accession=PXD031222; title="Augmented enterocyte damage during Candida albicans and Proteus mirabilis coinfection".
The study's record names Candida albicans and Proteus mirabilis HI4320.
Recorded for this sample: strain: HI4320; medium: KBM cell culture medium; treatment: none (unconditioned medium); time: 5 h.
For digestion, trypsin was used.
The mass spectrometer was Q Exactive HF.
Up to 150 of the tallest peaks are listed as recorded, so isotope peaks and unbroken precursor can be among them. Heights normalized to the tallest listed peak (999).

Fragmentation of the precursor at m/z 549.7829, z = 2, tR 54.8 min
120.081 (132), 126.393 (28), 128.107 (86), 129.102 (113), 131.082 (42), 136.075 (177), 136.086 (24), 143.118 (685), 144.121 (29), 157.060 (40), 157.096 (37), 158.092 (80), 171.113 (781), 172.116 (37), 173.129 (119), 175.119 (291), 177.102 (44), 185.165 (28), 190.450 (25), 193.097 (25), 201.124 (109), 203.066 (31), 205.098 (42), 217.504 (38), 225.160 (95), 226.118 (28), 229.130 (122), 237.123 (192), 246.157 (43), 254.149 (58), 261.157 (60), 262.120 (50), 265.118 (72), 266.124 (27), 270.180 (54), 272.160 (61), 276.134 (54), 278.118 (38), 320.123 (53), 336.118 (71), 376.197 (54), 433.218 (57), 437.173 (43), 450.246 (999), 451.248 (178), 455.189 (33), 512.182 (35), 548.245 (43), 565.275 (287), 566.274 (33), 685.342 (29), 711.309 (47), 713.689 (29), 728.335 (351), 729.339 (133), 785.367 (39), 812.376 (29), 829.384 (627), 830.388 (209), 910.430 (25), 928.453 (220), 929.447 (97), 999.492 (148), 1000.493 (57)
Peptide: VAVTYDGFAR 99%
Modified residues: none | Mass error: +0.6 ppm | Share of listed intensity explained: 85% | Protein match: Pyruvate kinase (pykF, B4EWN5) | Species: Proteus mirabilis | Measured neutral mass: 1097.551 Da | Order not shown by the fragments: G7-F8
Fragment annotation: 120.081 (immonium F) | 136.075 (immonium Y) | 143.118 (a2) | 144.121 (a2 13C) | 158.092 (y1-17) | 171.113 (b2) | 172.116 (b2 13C) | 173.129 (int VT-28) | 175.119 (y1) | 177.102 (int GF-28) | 201.124 (int VT) | 205.098 (int GF) | 229.130 (y2-17) | 237.123 (int TY-28) | 246.157 (y2) | 254.149 (int AVT-18) | 265.118 (int TY) | 266.124 (int TY 13C) | 270.180 (b3) | 272.160 (int AVT) | 276.134 (int GFA) | 320.123 (int DGF) | 336.118 (int YDG) | 376.197 (y3-17) | 433.218 (y4-17) | 450.246 (y4) | 451.248 (y4 13C) | 565.275 (y5) | 566.274 (y5 13C) | 711.309 (y6-17) | 728.335 (y6) | 729.339 (y6 13C) | 829.384 (y7) | 830.388 (y7 13C) | 928.453 (y8) | 999.492 (y9) | 1000.493 (y9 13C)